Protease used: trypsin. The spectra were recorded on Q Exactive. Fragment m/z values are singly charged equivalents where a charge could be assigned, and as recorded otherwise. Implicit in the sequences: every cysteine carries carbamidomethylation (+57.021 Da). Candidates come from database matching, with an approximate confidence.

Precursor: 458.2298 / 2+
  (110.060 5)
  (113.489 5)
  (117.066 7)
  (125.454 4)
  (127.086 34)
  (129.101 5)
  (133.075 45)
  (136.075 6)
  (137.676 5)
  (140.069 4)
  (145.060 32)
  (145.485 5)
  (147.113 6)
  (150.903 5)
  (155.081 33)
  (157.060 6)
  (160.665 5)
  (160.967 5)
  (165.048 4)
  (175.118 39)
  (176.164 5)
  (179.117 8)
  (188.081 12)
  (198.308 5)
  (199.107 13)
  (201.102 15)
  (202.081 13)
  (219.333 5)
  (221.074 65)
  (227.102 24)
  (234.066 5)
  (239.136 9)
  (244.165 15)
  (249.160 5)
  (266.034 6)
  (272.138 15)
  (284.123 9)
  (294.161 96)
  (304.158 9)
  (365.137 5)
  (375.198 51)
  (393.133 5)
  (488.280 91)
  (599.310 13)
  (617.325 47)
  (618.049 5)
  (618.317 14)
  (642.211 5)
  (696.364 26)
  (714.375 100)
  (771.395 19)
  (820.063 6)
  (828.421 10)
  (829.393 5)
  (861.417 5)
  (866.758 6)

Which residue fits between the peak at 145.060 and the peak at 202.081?
The spacing of 57.021 matches glycine (G), whose residue mass is 57.021.

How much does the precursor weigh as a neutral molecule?
914.445 Da; that is (m/z − 1.00728) times 2.

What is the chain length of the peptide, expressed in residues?
The peptide is 9 residues long.

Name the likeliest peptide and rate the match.
- SGGPELAER: 0.99

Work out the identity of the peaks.
y6 at 714.375, y4 at 488.280, y3 at 375.198, y5 at 617.325, y1 at 175.118, int GP-CO at 127.086, int GP at 155.081, b2 at 145.060, y6-H2O at 696.364, int PE at 227.102, y7 at 771.395, int PE-CO at 199.107, b3 at 202.081, y5-H2O at 599.310, y8 at 828.421, int GPE at 284.123, y2 at 304.158, a2 at 117.066